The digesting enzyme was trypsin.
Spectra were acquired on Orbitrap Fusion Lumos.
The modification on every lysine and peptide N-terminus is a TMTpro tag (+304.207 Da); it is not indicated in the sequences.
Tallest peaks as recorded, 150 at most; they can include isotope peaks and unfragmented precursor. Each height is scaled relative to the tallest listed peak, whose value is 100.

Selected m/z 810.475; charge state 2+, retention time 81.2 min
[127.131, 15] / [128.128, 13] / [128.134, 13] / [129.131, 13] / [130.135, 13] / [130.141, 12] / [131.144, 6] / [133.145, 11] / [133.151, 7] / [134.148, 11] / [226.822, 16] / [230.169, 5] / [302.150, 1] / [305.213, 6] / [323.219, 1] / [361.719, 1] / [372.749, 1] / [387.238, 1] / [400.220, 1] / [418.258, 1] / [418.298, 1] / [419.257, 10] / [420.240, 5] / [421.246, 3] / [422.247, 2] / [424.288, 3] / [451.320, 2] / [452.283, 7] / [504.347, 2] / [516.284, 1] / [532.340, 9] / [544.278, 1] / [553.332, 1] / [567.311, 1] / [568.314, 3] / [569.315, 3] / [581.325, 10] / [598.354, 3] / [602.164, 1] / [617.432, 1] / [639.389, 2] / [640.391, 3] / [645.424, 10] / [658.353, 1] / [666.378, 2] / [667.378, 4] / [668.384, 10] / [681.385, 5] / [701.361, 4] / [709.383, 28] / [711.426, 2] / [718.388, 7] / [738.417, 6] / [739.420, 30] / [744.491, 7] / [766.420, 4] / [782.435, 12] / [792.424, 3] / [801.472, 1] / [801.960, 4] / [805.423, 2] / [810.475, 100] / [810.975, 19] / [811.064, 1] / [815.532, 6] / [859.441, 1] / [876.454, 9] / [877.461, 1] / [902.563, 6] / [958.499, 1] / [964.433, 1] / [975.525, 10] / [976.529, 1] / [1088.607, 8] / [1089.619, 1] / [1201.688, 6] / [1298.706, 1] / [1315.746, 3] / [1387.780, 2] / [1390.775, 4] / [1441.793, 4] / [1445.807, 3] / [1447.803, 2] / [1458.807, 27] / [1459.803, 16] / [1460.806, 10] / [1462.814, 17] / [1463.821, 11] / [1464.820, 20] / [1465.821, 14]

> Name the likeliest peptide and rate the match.
NLLVASPGFLER [confident]

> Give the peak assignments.
precursor++: 810.48
precursor++ isotope: 810.98
reporter ion: 127.13
reporter ion: 130.14
reporter ion: 129.13
reporter ion: 128.13
reporter ion: 128.13
reporter ion: 130.14
reporter ion: 134.15
reporter ion: 133.15
b3+: 645.42
b1+: 419.26
y9+: 975.53
y8+: 876.45
b2+: 532.34
y10+: 1088.61
b4+: 744.49
reporter ion: 133.15
y6+: 718.39
intact tag: 305.21
reporter ion: 131.14
b6+: 902.56
b5+: 815.53
y11+: 1201.69
precursor-NH3++: 801.96
y6-NH3+: 701.36
y7+: 805.42
a2+: 504.35
y8+ isotope: 877.46
internal-PGF: 302.15
y9+ isotope: 976.53
a3+: 617.43
precursor-H2O++: 801.47
y10+ isotope: 1089.62
internal-PGFLE: 544.28
y9-NH3+: 958.50
y3-NH3+: 400.22

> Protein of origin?
Transcriptional regulator (lysR, Q6MP58), residues 178 to 189.

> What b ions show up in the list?
b1, b2, b3, b4, b5 and b6.

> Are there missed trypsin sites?
No.